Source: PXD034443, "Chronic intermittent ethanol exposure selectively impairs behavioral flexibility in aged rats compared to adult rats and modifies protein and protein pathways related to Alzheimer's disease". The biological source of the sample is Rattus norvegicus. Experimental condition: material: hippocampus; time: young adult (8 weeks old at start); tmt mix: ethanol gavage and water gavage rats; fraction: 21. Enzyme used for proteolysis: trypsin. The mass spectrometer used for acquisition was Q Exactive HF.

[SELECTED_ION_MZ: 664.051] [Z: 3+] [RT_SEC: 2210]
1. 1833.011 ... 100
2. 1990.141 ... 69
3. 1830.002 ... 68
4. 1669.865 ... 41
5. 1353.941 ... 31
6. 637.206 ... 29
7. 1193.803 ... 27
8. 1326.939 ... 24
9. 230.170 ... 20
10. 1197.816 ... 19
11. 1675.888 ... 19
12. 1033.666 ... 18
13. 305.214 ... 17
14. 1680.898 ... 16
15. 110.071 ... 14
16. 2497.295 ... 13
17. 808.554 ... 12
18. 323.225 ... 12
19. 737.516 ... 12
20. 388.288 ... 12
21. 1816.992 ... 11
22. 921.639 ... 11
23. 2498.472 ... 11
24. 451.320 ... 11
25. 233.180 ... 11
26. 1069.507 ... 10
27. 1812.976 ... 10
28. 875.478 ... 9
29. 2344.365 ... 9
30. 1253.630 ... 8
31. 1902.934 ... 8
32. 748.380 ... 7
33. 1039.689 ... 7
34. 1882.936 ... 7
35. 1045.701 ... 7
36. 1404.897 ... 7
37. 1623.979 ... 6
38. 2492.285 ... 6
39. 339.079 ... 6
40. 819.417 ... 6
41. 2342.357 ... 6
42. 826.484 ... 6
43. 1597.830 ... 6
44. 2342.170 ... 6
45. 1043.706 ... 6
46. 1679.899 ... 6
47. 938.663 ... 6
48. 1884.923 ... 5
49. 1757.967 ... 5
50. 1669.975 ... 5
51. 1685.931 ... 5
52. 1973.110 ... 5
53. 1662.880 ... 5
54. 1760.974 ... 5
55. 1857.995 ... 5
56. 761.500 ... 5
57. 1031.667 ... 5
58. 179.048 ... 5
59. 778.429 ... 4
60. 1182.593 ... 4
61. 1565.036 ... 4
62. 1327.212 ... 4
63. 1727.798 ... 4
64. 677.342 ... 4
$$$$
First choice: (+304.21)-K(+304.21)ALK(+304.21)PNSC(+57.02)C(+57.02)
Match confidence: 0.99
Mods: a TMTpro tag on the N-terminus, a TMTpro tag on K1, a TMTpro tag on K4, carbamidomethylation on C8 and carbamidomethylation on C9
Molecular formula: C67[13C]21H151N17[15N]6O23S2
Calculated monoisotopic mass: 1989.1321 Da
Explained intensity: 25%
Cleavages seen: 7 of 8
Fragment annotation:
179.048	y1
305.214	intact tag
339.079	y2
637.206	y5
737.516	b1
808.554	b2
921.639	b3
1069.507	y6
1182.593	y7
1253.630	y8
1353.941	b4
1565.036	b6
1990.141	prec